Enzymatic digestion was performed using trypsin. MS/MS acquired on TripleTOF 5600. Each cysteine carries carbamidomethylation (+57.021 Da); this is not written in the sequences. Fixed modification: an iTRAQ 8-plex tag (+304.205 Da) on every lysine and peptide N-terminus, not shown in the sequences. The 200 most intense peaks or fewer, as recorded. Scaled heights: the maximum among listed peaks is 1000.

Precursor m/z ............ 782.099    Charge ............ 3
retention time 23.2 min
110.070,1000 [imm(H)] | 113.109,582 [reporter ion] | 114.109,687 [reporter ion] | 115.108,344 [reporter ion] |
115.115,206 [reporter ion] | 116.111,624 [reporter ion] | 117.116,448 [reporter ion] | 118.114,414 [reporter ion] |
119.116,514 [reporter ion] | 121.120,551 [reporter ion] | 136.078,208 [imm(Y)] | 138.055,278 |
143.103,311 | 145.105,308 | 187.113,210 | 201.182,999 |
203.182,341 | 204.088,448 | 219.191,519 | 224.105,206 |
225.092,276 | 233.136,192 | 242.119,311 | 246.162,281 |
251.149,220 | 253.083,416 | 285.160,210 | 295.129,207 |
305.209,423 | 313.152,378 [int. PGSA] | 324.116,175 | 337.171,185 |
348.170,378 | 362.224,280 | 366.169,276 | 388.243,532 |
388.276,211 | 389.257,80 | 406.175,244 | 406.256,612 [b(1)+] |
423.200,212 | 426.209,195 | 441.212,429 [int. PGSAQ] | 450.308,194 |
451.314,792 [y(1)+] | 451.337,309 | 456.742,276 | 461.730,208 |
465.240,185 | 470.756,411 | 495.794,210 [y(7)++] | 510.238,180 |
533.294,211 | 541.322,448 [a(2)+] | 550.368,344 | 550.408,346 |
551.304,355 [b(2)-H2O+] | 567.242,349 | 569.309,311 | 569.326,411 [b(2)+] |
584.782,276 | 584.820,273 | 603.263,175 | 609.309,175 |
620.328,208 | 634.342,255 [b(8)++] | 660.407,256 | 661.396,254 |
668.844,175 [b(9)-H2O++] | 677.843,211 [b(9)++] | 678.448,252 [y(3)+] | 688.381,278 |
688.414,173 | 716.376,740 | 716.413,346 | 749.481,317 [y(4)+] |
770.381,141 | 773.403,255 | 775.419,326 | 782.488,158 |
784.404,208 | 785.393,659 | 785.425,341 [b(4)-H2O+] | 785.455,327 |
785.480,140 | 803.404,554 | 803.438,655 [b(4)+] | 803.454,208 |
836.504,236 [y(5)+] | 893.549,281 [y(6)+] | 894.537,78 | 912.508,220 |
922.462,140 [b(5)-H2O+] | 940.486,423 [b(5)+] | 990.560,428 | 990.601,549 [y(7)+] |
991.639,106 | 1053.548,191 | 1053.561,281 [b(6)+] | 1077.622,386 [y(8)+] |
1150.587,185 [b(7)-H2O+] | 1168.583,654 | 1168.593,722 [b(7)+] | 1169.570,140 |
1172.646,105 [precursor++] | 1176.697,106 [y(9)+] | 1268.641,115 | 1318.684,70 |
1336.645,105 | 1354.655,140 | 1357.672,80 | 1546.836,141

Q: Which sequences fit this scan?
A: TYFSHIDVSPGSAQVK (almost certain, 99%)